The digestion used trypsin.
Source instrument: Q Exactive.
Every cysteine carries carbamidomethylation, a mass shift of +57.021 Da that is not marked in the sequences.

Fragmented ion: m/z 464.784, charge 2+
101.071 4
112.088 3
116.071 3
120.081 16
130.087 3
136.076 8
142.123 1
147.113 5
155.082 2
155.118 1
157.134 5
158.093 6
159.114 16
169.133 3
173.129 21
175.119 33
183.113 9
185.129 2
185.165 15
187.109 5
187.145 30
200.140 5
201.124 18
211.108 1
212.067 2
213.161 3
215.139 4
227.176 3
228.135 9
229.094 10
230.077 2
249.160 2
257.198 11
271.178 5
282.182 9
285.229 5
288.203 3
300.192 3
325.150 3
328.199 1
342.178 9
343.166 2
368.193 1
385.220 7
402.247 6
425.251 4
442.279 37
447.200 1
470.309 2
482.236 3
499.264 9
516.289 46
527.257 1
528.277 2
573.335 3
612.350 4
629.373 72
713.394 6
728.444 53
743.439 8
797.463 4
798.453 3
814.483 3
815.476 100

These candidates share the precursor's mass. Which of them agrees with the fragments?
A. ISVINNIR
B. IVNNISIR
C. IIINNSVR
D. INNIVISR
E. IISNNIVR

A

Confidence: secure
Peak identities: imm R-NH3 at 112.088, y1-NH3 at 158.093, SV-CO internal at 159.114, a2 at 173.129, y1 at 175.119, b2-H2O at 183.113, VI-CO internal at 185.165, SV internal at 187.109, IN-CO internal at 200.140, b2 at 201.124, VI internal at 213.161, IN internal at 228.135, NN internal at 229.094, y2-NH3 at 271.178, b3-H2O at 282.182, y2 at 288.203, b3 at 300.192, INN internal at 342.178, y3-NH3 at 385.220, y3 at 402.247, y4-NH3 at 499.264, y4 at 516.289, y5-NH3 at 612.350, y5 at 629.373, y6 at 728.444, y7-H2O at 797.463, y7-NH3 at 798.453, y7 at 815.476